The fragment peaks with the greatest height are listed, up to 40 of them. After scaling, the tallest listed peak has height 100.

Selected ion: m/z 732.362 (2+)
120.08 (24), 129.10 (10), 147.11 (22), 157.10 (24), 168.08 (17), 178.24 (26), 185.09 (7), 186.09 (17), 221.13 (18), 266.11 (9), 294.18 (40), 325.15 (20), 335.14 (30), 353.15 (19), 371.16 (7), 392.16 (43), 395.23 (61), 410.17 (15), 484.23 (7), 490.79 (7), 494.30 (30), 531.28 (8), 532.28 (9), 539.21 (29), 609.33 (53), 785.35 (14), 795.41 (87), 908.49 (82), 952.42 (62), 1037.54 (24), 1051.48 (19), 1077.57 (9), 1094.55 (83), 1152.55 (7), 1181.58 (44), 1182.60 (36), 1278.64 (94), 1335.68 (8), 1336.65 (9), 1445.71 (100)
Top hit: QGPSGELWDVTFK - very strong
Mods: none; Calculated monoisotopic mass: 1462.7092 Da; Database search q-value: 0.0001; Protein: Flavin-containing monooxygenase (LOC113494838, A0A7E5VLR0); Protein positions: 124-136; Neutral mass: 1462.709 Da
Fragment matches:
120.08 24 imm(F)
129.10 10 y1-H2O
147.11 22 y1
157.10 24 internal PS-CO
168.08 17 b2-H2O
178.24 26 ?
185.09 7 internal PS
186.09 17 b2
221.13 18 ?
266.11 9 b3-NH3
294.18 40 y2
325.15 20 ?
335.14 30 ?
353.15 19 b4-NH3
371.16 7 internal PSGE
392.16 43 ?
395.23 61 y3
410.17 15 b5-NH3
484.23 7 ?
490.79 7 ?
494.30 30 y4
531.28 8 ?
532.28 9 ?
539.21 29 b6-NH3
609.33 53 y5
785.35 14 ?
795.41 87 y6
908.49 82 y7
952.42 62 b9-H2O
1037.54 24 y8
1051.48 19 b10-H2O
1077.57 9 ?
1094.55 83 y9
1152.55 7 b11-H2O
1181.58 44 y10
1182.60 36 ?
1278.64 94 y11
1335.68 8 y12
1336.65 9 ?
1445.71 100 ?

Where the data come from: Organisms in this study: Spodoptera frugiperda and Trichoplusia ni. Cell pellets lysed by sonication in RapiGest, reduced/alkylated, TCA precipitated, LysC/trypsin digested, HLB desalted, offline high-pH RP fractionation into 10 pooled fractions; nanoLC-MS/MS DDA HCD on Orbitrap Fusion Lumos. Sample details: strain: High Five; material: cells; extract: tryptic peptides, high pH reversed-phase prefractionated; method: MaxQuant Andromeda peak list, HCD FTMS. Enzyme: trypsin. Fragments with a clear isotope pattern were recalculated as singly charged ions.